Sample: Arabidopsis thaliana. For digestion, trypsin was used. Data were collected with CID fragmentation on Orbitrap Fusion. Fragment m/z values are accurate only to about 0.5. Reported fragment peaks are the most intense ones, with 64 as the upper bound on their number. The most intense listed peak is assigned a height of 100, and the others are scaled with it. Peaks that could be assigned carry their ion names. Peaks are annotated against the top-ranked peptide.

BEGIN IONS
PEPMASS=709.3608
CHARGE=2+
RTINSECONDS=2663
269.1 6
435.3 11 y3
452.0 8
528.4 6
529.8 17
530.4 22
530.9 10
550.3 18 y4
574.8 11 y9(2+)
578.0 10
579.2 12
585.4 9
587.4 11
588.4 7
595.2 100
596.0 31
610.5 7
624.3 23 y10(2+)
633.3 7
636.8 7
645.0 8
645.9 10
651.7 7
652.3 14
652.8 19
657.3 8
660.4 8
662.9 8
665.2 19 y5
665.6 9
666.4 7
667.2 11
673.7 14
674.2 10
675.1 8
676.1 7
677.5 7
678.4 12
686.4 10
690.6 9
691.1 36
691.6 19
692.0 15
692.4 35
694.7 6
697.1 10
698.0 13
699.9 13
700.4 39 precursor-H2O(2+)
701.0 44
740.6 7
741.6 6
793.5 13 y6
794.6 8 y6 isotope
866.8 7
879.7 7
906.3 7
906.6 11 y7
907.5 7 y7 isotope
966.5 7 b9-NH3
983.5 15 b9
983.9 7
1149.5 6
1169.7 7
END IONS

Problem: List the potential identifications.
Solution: GLVNQLKDDMER (near certain)